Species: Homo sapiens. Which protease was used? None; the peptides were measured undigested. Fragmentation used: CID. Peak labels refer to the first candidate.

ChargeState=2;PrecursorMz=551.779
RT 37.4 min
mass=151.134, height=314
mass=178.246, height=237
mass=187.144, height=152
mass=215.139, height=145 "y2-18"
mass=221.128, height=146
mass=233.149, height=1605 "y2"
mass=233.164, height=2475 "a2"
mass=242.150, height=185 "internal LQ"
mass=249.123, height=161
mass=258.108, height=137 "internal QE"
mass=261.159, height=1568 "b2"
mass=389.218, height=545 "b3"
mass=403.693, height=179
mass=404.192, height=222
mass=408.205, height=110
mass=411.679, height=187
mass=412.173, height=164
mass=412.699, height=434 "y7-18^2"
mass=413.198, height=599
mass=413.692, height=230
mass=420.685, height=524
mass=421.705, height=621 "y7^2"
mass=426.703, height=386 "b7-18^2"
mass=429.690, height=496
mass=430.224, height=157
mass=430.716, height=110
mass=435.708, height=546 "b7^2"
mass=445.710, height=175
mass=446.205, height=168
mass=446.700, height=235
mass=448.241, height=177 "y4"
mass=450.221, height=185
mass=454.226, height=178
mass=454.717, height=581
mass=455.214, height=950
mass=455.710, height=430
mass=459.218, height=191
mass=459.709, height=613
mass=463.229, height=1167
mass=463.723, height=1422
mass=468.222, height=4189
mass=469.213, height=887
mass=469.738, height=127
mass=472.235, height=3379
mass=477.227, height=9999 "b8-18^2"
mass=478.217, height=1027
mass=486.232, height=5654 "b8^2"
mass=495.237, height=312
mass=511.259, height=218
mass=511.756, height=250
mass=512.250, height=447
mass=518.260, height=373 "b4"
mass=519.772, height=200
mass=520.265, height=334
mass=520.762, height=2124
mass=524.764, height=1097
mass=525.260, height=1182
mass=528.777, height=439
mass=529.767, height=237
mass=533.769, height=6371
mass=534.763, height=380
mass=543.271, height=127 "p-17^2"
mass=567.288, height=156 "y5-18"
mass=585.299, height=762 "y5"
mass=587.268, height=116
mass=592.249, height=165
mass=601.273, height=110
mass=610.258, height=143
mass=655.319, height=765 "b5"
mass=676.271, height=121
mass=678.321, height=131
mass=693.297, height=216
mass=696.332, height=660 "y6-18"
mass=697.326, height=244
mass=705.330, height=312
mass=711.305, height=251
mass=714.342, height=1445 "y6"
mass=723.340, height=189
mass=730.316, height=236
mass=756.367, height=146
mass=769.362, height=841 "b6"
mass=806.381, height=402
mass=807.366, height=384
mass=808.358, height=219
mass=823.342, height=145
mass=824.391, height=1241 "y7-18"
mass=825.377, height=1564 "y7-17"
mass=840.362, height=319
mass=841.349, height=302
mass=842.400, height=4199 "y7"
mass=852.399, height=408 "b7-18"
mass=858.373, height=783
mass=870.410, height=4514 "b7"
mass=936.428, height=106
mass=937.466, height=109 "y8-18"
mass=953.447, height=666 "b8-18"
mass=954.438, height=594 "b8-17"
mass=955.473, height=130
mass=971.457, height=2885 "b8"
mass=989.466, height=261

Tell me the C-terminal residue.
Leucine or isoleucine (L/I)

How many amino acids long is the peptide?
It has 9 residues.

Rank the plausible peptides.
1. FLQEHNTTL	99%

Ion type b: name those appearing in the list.
b2, b3, b4, b5, b6, b7 and b8.